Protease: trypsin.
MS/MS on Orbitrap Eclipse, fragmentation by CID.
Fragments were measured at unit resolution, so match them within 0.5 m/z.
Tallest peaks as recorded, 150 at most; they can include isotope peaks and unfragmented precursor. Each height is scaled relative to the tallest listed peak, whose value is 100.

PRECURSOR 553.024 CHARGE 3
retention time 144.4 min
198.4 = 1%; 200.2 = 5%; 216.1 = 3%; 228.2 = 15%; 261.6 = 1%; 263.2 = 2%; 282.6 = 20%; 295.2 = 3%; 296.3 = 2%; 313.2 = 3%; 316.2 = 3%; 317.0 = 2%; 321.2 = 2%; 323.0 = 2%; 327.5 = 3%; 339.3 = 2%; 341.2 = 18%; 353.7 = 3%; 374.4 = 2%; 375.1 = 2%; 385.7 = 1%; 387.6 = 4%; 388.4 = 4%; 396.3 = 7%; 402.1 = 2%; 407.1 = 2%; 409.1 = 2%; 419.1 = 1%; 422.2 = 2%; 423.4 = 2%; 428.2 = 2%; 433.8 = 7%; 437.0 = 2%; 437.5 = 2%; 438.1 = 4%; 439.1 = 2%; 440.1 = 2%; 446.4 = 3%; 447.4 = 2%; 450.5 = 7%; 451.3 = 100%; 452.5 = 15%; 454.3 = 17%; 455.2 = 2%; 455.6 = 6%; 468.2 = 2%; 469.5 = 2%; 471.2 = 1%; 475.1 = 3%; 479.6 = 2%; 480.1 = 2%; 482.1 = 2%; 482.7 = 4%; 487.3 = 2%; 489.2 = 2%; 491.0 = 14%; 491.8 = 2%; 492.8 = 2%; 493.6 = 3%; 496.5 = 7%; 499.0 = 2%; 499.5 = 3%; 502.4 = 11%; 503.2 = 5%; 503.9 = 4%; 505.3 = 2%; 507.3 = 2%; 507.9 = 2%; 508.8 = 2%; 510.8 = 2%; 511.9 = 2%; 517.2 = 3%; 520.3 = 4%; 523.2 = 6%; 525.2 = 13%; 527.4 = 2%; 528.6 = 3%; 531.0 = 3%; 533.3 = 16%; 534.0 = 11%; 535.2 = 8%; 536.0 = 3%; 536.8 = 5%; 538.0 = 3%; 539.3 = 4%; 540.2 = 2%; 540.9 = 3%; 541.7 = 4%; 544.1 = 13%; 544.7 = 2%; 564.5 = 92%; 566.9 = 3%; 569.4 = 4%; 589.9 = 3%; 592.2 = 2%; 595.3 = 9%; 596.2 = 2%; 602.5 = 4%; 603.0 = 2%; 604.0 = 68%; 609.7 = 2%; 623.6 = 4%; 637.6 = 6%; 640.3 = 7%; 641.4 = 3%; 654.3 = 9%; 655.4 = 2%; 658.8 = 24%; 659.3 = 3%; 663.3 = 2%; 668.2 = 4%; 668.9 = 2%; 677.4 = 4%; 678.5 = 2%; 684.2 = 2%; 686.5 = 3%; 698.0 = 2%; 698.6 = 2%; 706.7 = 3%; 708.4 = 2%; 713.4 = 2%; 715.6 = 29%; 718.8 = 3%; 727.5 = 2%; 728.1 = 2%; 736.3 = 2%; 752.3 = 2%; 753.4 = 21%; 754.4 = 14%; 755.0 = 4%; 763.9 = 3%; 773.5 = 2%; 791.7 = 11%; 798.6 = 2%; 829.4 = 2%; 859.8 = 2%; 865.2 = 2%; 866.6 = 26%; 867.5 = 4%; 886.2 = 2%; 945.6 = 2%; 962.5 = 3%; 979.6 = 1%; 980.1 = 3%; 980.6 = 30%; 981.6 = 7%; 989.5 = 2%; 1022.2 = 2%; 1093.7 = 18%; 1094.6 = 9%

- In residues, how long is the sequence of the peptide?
  Number of residues: 12.

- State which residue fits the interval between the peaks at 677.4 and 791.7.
  A gap of 114.3 fits asparagine (N), residue mass 114.0.

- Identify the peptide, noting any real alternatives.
  - NLLLAEVINIIK(tmtpro) (0.99)

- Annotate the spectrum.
  a2 = 200.2 | b2 = 228.2 | y2^2+ = 282.6 | b3 = 341.2 | y1 = 451.3 | y1 M+1 = 452.5 | b4 = 454.3 | b4 M+1 = 455.2 | b9^2+ = 491.0 | y6^2+ = 502.4 | b5 = 525.2 | y2 = 564.5 | b11^2+ = 604.0 | b6 = 654.3 | b6 M+1 = 655.4 | y9^2+ = 658.8 | y3 = 677.4 | y3 M+1 = 678.5 | y10^2+ = 715.6 | b7 = 753.4 | y4 = 791.7 | b8 = 866.6 | b8 M+1 = 867.5 | b9 = 980.6 | b9 M+1 = 981.6 | b10 = 1093.7 | b10 M+1 = 1094.6

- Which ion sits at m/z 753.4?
  The peak at m/z 753.4 is assigned to b7, which represents the first 7 residues (NLLLAEV), charge 1+.